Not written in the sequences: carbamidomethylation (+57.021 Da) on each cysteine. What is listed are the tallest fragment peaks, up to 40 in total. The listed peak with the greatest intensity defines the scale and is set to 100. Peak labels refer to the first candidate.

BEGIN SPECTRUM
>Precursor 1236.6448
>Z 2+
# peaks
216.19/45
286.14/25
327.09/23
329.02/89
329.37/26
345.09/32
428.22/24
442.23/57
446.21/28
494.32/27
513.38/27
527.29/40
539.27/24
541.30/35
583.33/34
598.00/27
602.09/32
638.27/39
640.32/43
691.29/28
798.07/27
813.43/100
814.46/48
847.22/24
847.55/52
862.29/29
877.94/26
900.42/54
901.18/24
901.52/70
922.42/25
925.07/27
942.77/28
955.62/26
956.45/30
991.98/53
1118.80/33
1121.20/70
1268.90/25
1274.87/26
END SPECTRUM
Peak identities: 446.21 y4; 813.43 y8; 900.42 y9 +S; 216.19 b2 +TN; 329.02 b3 +I; 442.23 b4 +L; 541.30 b5 +V; 640.32 b6 +V; 428.22 y4-H2O; 513.38 a5; 814.46 y8 M+1
Top hit: TNILVVLNDNEM(+15.99)SISPNVGAISR
Conf.: 0.90
Elemental formula: C104H178N30O37S | Calculated mass: 2471.2690 Da | Protein: 1-deoxy-D-xylulose-5-phosphate synthase (dxs, Q10ZY2) | Position in protein: 165-187 | Order not shown by the fragments: T1-N2, L7-I14, P16-G19, A20-R23

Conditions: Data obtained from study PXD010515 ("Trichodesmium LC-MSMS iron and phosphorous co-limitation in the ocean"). The sample was taken from Trichodesmium erythraeum IMS101. The sample: strain: IMS101. Digest: trypsin. Instrument | Orbitrap Fusion. Fragment tolerance: 0.5 m/z.